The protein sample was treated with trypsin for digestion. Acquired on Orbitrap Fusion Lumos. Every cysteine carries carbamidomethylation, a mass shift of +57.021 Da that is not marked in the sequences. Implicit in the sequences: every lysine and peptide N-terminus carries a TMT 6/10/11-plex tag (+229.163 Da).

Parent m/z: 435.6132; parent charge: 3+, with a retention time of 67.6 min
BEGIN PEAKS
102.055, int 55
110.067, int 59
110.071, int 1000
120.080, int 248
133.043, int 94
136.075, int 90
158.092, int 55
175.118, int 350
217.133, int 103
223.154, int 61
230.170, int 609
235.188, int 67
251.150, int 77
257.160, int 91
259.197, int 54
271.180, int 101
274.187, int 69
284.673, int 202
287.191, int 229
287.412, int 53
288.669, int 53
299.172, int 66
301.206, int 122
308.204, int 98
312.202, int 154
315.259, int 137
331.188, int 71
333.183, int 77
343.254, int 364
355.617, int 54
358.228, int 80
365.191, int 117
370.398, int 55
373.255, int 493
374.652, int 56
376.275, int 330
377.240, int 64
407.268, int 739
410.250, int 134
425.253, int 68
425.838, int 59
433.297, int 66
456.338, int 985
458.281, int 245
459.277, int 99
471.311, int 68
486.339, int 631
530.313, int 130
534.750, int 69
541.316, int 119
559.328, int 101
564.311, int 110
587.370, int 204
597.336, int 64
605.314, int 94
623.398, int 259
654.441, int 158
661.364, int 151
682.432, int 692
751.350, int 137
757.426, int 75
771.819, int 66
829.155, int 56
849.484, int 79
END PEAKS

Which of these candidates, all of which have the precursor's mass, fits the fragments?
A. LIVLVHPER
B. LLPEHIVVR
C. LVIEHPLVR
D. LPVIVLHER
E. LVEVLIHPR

LLPEHIVVR (B). Series b and y, matched ions: 5 for A, 11 for B, 3 for C, 2 for D and 2 for E.

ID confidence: near certain
Peak labels: E immonium at 102.055; H immonium at 110.071; y1-NH3 at 158.092; y1 at 175.118; internal HI-CO at 223.154; tag ion at 230.170; internal HI at 251.150; y2-NH3 at 257.160; y2 at 274.187; y5++ at 312.202; a1 at 315.259; b1 at 343.254; y3 at 373.255; b5++ at 410.250; y7++ at 425.253; b2 at 456.338; y4 at 486.339; y5 at 623.398; a4 at 654.441; b4 at 682.432